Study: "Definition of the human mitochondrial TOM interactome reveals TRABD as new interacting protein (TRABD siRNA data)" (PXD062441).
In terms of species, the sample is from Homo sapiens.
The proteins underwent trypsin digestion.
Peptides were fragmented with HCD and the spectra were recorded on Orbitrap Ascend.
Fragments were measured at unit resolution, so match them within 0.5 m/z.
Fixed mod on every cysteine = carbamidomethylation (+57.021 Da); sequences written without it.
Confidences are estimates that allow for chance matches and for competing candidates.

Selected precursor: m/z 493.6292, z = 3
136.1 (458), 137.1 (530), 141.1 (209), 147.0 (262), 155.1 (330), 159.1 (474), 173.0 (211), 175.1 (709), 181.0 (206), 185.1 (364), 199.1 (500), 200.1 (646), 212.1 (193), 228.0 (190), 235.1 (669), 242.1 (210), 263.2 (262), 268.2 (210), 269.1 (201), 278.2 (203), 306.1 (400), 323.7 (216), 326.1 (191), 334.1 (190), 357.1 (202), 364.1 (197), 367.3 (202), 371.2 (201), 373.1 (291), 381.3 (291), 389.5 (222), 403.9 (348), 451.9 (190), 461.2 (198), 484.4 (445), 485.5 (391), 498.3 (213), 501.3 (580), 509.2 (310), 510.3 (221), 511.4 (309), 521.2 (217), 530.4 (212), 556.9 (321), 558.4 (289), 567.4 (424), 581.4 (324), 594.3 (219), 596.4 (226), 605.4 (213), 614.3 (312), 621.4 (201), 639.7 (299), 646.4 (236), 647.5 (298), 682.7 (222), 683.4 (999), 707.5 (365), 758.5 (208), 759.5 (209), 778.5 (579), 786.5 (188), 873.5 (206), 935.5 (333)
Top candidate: HLLPCVIHAAVLK(+8)
Confidence: 99%
Could also be: none close
PTMs: a heavy SILAC label on K13
Chemical formula: C62[13C]6H115N17[15N]2O15S
Calculated mass: 1477.8683 Da
Matched intensity: 18%
Cleavages seen: 10 of 12
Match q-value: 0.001
Taxon: Homo sapiens
Measured neutral mass: 1477.866 Da
Residues whose order the peaks leave open: H1-L3
Peak annotations:
mz,ion
137.1,y1-H2O
155.1,y1
268.2,y2
323.7,y6++
364.1,b3
367.3,y3
461.2,b4
509.2,y5
521.2,b9++
556.9,b10++
558.4,y10++
621.4,b5
646.4,y6
759.5,y7